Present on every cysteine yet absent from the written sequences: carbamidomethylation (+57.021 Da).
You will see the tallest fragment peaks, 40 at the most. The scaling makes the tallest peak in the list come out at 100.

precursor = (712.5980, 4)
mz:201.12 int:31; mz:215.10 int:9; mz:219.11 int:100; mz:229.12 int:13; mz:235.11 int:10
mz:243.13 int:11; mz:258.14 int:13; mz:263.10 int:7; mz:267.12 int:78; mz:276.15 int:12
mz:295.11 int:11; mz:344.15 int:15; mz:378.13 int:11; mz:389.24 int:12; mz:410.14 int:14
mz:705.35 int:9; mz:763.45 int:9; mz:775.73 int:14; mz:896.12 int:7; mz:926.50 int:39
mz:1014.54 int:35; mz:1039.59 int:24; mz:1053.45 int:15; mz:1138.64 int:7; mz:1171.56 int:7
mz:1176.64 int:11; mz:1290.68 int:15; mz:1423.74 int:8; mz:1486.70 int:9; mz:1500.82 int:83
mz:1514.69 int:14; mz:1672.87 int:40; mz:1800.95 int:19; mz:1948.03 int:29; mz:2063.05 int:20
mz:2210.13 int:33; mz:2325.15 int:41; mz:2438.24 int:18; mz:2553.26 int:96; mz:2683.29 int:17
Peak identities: 276.15 y2 +EK, 389.24 y3 +L, 926.50 y7, 1039.59 y8 +I, 1176.64 y9 +H, 1290.68 y11 +GG, 1500.82 y13 +PI, 1672.87 y15 +GD, 1800.95 y16 +K, 1948.03 y17 +F, 2063.05 y18 +D, 2210.13 y19 +F, 2325.15 y20 +D, 775.73 y20³⁺, 2438.24 y21 +I, 2553.26 y22 +D, 295.11 b2 +YM, 410.14 b3 +D, 258.14 y2-H2O, 267.12 a2, 201.12 internal-DI-CO, 229.12 internal-DI, 235.11 internal-DF-CO, 243.13 internal-LE, 263.10 internal-DF, 344.15 internal-DID, 378.13 internal-DFD
Potential peptides: {"YMDIDFDFKGDPIGGHIFNYLLEK": "almost certain"}
Error: +0.1 ppm; Cleavages seen: 15 of 23; Protein: Uncharacterized protein (NEMVEDRAFT_v1g91061, A7RRW9); Protein positions: 165-188; Organism: Nematostella vectensis; Precursor neutral mass: 2846.363 Da; Residues whose order the peaks leave open: Y1-M2, G10-D11, P12-I13, F18-L21, E23-K24

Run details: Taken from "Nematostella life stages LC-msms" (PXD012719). The analysed material came from Nematostella vectensis. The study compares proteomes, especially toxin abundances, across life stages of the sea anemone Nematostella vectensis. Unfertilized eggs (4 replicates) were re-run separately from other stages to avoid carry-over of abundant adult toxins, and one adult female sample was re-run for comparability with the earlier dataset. Cleavage enzyme: trypsin. MS/MS acquired on Q Exactive. The software merged each recognised isotope cluster into one peak at charge 1.